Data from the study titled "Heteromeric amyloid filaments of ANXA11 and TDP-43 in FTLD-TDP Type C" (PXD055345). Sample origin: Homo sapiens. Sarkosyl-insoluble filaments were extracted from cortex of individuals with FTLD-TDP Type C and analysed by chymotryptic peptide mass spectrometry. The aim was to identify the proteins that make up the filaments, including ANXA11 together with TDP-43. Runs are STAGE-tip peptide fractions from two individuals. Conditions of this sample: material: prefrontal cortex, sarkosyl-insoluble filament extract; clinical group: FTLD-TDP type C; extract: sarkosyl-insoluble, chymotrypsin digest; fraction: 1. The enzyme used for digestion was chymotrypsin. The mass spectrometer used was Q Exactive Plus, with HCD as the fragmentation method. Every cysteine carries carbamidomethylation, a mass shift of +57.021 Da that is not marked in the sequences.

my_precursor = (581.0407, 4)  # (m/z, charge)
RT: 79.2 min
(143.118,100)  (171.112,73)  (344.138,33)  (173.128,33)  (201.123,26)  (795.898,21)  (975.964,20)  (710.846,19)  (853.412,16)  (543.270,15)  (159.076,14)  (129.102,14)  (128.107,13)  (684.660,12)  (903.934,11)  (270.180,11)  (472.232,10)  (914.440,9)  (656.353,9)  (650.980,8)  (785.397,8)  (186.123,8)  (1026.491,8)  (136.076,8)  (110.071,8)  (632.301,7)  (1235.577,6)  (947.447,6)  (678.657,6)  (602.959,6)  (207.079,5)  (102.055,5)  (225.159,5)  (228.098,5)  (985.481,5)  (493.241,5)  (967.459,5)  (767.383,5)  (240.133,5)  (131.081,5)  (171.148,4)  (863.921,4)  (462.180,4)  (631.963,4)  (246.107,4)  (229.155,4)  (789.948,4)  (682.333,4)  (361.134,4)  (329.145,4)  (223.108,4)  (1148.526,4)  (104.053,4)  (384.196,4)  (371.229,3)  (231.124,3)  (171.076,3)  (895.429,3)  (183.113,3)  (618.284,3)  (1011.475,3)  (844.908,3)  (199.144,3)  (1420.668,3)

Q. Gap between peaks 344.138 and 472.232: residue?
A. A difference of 128.094 is observed; it matches lysine (K), residue mass 128.095.

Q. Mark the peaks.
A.
207.079 y2
344.138 y3
472.232 y4
543.270 y5
656.353 y6
785.397 y7
914.440 y8
985.481 y9
493.241 y9^2+
1148.526 y10
1235.577 y11
618.284 y11^2+
682.333 y12^2+
1420.668 y13
710.846 y13^2+
767.383 y14^2+
795.898 y15^2+
853.412 y16^2+
903.934 y17^2+
602.959 y17^3+
947.447 y18^2+
631.963 y18^3+
975.964 y19^2+
650.980 y19^3+
1026.491 y20^2+
684.660 y20^3+
171.112 b2
270.180 b3
371.229 b4
384.196 y7-H2O^2+
967.459 y9-H2O
844.908 y16-NH3^2+
895.429 y17-NH3^2+
143.118 a2
131.081 int. TG-CO
159.076 int. TG
171.148 int. VV-CO
173.128 int. VT-CO
183.113 int. VT-H2O
186.123 int. GK
199.144 int. VV
201.123 int. VT
228.098 int. TGS-H2O
246.107 int. TGS
361.134 int. GSTD
102.055 imm. E
104.053 imm. M
110.071 imm. H
136.076 imm. Y
632.301 y18^3+ iso1

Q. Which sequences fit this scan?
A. AVVTGSTDGIGKSYAEELAKHGM
Confidence in the match: 0.99

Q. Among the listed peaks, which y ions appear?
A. y2, y3, y4, y5, y6, y7, y8, y9, y10, y11, y12, y13, y14, y15, y16, y17, y18, y19 and y20.